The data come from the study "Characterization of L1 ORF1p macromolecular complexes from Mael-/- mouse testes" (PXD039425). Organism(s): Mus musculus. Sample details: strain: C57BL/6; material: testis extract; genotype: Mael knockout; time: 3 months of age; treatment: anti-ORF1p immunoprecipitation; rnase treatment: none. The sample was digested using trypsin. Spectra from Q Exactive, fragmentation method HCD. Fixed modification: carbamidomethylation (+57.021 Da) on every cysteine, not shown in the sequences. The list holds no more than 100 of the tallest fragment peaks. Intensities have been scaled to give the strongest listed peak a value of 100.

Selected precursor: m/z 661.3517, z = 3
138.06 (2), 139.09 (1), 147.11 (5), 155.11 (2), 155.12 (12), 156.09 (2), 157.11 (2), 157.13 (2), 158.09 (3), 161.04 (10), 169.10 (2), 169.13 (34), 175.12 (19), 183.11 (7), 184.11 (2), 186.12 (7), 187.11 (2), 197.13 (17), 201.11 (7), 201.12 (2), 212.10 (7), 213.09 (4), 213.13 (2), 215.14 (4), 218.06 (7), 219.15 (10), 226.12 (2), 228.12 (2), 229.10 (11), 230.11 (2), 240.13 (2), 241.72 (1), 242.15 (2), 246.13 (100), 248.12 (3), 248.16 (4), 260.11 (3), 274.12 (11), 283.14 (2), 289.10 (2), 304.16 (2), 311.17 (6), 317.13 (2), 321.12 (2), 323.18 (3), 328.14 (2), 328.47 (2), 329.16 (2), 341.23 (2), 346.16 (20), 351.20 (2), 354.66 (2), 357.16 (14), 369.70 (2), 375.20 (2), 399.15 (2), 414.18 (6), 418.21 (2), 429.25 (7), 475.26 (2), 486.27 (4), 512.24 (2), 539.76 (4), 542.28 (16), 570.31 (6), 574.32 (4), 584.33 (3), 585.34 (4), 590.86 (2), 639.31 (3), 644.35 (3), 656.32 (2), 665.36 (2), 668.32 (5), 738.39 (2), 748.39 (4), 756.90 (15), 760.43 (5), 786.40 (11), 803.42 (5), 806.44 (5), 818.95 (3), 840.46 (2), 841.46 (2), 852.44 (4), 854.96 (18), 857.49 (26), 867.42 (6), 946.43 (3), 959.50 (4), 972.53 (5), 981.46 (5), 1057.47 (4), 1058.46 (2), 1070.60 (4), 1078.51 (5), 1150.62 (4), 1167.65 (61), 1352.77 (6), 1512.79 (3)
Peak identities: 157.11 = y1-H2O | 158.09 = y1-NH3 | 169.13 = int PV-CO | 175.12 = y1 | 183.11 = int VT-H2O | 184.11 = int NP-CO | 186.12 = int GK | 197.13 = int PV | 201.12 = int VT | 212.10 = int NP | 218.06 = int CG | 230.11 = int TQ | 246.13 = a2 | 260.11 = int VC | 274.12 = b2 | 304.16 = y2 | 311.17 = int PVN | 317.13 = int VCG | 346.16 = int CGK | 357.16 = int PVC | 414.18 = int PVCG | 429.25 = y7²⁺ | 486.27 = y8²⁺ | 542.28 = int PVCGK | 570.31 = y15³⁺ | 584.33 = y10²⁺ | 748.39 = y13-NH3²⁺ | 756.90 = y13²⁺ | 760.43 = y6 | 806.44 = y14²⁺ | 840.46 = y7-NH3 | 841.46 = y7-NH3 isotope | 854.96 = y15²⁺ | 857.49 = y7 | 1070.60 = y9 | 1150.62 = y10-NH3 | 1167.65 = y10 | 1352.77 = y12 | 1512.79 = y13
Best hit: CLPVCGKPVNPVTQKER
Conf.: 99%
Molecular formula: C84H144N26O25S2 | Calculated mass: 1981.0237 Da | Bonds covered: 11 of 16 | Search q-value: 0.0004 | Observed mass: 1981.033 Da | Residues the ladder does not order: C1-L2, G6-K7, V12-K15
Probable second peptide in the scan: LEPNAQAQMYR, 2+, precursor 660.83. Ions: 668.32 = y5 | 867.42 = y7 | 981.46 = y8 | 1078.51 = y9